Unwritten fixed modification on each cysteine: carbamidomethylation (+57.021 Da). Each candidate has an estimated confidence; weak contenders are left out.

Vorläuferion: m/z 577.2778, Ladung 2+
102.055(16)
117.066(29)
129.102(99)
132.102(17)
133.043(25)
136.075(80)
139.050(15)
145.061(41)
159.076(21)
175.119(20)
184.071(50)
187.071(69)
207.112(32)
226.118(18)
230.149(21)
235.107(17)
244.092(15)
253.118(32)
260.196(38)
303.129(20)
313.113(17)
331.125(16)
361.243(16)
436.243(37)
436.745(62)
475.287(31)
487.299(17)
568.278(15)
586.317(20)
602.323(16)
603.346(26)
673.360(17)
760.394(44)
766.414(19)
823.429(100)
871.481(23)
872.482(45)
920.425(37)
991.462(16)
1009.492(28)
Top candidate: GSGEGYQNTKL (confidence 99%)
Modifications: none | Calculated monoisotopic mass: 1152.5411 Da | Mass error: -0.1 ppm | Cleavages seen: 8 of 10 | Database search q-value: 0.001 | From protein: 33 kDa subunit of oxygen evolving system of photosystem II (AXG93_4295s1910, A0A176WD99) | Protein's organism: Marchantia polymorpha | Cleavage: one end was not made by the enzyme
Assignments:
102.055(16) immonium E
117.066(29) a2
129.102(99) none
132.102(17) y1
133.043(25) none
136.075(80) immonium Y
139.050(15) none
145.061(41) b2
159.076(21) int. GE-CO
175.119(20) none
184.071(50) b3-H2O
187.071(69) int. GE
207.112(32) none
226.118(18) none
230.149(21) int. TK
235.107(17) none
244.092(15) int. GEG
253.118(32) none
260.196(38) y2
303.129(20) a4
313.113(17) b4-H2O
331.125(16) b4
361.243(16) y3
436.243(37) none
436.745(62) none
475.287(31) y4
487.299(17) none
568.278(15) none
586.317(20) y5-NH3
602.323(16) none
603.346(26) y5
673.360(17) none
760.394(44) none
766.414(19) y6
823.429(100) y7
871.481(23) none
872.482(45) none
920.425(37) none
991.462(16) none
1009.492(28) y9

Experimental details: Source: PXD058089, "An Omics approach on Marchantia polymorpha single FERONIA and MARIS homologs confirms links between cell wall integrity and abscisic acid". The sample originates from Marchantia polymorpha. Recorded for this sample: run type: fraction series; material: thallus with rhizoids; pooled conditions: Tak-1, Tak-2, Mpfer-1, Mpmri-1; extract: strong cation exchange fractionation; fraction: SCX fraction 5. Protease used: trypsin. Fragmentation: HCD; instrument: Q Exactive Plus.